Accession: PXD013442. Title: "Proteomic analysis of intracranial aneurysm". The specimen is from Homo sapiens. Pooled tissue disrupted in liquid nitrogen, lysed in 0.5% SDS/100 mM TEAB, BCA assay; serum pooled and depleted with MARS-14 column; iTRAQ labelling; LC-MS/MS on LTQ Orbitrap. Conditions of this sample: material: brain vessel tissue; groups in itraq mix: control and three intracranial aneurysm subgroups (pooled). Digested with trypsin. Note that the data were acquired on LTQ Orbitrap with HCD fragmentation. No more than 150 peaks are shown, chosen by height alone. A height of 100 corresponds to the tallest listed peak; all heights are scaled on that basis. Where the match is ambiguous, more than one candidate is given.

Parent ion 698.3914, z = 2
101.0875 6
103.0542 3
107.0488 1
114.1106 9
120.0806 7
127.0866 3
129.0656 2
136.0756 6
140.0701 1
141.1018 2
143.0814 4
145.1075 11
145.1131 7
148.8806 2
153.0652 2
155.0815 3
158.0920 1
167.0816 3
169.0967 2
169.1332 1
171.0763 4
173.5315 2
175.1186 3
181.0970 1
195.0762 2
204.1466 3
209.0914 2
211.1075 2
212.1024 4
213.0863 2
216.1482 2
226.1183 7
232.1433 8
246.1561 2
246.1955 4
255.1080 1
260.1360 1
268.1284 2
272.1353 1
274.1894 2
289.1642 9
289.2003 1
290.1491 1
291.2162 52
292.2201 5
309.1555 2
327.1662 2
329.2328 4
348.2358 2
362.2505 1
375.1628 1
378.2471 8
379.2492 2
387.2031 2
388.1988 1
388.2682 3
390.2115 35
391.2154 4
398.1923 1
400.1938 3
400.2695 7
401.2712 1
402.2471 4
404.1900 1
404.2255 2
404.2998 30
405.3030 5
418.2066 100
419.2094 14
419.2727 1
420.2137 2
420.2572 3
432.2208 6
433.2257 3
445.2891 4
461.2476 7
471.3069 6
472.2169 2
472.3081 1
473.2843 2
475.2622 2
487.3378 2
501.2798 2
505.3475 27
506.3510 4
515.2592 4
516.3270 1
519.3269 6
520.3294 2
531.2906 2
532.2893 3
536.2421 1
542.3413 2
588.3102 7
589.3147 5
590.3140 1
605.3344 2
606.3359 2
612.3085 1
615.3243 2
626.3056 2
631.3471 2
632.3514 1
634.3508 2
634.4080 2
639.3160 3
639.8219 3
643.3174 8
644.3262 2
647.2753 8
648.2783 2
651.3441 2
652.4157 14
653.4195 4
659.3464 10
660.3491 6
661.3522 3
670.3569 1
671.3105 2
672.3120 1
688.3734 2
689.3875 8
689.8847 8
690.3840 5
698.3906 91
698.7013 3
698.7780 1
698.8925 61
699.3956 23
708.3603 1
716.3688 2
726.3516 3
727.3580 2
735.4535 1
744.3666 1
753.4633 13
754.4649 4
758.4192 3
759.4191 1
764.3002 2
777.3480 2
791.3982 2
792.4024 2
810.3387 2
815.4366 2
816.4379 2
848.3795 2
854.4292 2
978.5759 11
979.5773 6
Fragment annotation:
291.22	y1
404.30	y2
505.35	y3
652.42	y4
753.46	y5
978.58	y7
232.14	b1
289.16	b2
418.21	b3
515.26	b4
643.32	b5
744.37	b6
274.19	y1-NH3
487.34	y3-H2O
634.41	y4-H2O
735.45	y5-H2O
400.19	b3-H2O
726.35	b6-H2O
204.15	a1
390.21	a3
615.32	a5
716.37	a6
689.39	parent-H2O^2
698.39	parent^2
226.12	internal PQ
309.16	internal PQT-H2O
327.17	internal PQT
120.08	imm F
114.11	tag reporter
292.22	y1+i
391.22	a3+i
405.30	y2+i
419.21	b3+i
420.21	b3+2i
506.35	y3+i
644.33	b5+i
653.42	y4+i
689.88	parent-H2O^2+i
690.38	parent-H2O^2+2i
698.89	parent^2+i
699.40	parent^2+2i
727.36	b6-H2O+i
754.46	y5+i
979.58	y7+i
Top hit: [+144.1021]-SGEPQTFTLK[+144.1021]
How sure: 99%
PTMs: an iTRAQ 4-plex tag on the N-terminus and an iTRAQ 4-plex tag on K10; Calculated mass: 1394.7649 Da; Mass error: +2.4 ppm; Bonds covered: 9 of 9; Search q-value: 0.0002; From protein: Integrin beta-1 (ITGB1, P05556); Residues: 125-134; Observed mass: 1394.768 Da; Residues whose order the peaks leave open: none